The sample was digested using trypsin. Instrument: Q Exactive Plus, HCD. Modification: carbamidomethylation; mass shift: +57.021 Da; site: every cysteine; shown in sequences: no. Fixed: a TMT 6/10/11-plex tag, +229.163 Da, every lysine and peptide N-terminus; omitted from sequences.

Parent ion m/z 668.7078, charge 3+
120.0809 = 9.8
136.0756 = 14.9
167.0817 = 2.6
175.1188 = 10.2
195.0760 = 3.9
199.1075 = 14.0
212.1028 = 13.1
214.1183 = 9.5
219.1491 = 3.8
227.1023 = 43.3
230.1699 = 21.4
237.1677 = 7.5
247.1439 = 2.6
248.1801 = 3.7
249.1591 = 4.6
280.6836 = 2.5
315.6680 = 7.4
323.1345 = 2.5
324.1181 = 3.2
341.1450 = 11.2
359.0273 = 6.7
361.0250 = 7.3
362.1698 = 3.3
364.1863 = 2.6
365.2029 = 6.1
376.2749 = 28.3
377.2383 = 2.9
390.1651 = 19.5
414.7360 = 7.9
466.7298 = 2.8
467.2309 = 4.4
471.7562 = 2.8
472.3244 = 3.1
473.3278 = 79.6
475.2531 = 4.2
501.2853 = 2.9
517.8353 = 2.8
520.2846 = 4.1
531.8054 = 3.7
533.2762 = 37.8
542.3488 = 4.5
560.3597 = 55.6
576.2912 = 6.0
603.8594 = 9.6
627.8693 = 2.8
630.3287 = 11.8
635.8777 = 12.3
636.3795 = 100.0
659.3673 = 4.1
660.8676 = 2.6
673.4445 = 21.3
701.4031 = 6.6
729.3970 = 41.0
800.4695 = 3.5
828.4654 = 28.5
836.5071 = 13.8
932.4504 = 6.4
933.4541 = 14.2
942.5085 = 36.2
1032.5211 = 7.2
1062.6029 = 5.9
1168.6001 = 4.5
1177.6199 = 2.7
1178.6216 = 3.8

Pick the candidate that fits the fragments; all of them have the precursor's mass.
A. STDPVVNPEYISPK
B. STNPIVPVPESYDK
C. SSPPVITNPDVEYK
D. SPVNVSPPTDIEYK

A, STDPVVNPEYISPK.

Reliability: firm, 99%
Marked peaks: 376.2749: y1, 473.3278: y2, 237.1677: y2²⁺, 560.3597: y3, 280.6836: y3²⁺, 673.4445: y4, 836.5071: y5, 1062.6029: y7, 531.8054: y7²⁺, 533.2762: b3, 630.3287: b4, 729.3970: b5, 828.4654: b6, 942.5085: b7, 1168.6001: b9, 542.3488: y3-H2O, 701.4031: a5, 800.4695: a6, 199.1075: internal PE-CO, 212.1028: internal NP, 214.1183: internal VN, 227.1023: internal PE, 323.1345: internal NPE-H2O, 341.1450: internal NPE, 364.1863: internal YIS, 390.1651: internal PEY, 136.0756: imm Y, 230.1699: cleaved tag